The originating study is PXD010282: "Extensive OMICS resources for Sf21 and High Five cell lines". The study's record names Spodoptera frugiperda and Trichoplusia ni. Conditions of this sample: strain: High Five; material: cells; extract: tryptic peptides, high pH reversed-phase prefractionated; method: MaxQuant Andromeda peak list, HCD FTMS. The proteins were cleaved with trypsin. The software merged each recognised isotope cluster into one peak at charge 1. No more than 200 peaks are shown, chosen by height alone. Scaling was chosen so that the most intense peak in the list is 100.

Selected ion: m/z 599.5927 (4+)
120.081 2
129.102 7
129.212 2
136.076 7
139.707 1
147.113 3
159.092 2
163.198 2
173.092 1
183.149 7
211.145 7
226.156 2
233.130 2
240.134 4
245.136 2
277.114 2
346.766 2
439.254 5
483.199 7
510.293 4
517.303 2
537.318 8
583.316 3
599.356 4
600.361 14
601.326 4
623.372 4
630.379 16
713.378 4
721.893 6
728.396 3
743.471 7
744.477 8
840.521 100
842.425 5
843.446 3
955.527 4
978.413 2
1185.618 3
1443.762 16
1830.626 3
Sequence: EKTELPKPIYENIPLIDAIAK [highly likely, 90%]
Molecular formula: C111H183N25O33; Monoisotopic mass: 2394.3410 Da; Mass error: +0.3 ppm; Share of listed intensity explained: 66%; Backbone bonds with an ion: 7 of 20; From protein: Uncharacterized protein LOC113494126 isoform X1 (LOC113494126, A0A7E5VIJ3); Location: 3954-3974; Protein's organism: Trichoplusia ni
Peaks accounted for: y(1)-H2O 129.102 | imm(Y) 136.076 | y(1) 147.113 | int LP-CO 183.149 | int LP 211.145 | int PK 226.156 | b(2)-H2O 240.134 | b(9)-NH3 2+ 510.293 | y(5) 517.303 | b(5)-H2O 583.316 | int PKPIY 599.356 | b(5) 601.326 | y(6) 630.379 | b(12)-NH3 2+ 713.378 | b(12) 2+ 721.893 | y(13)-NH3 2+ 728.396 | y(7) 743.471 | y(8) 840.521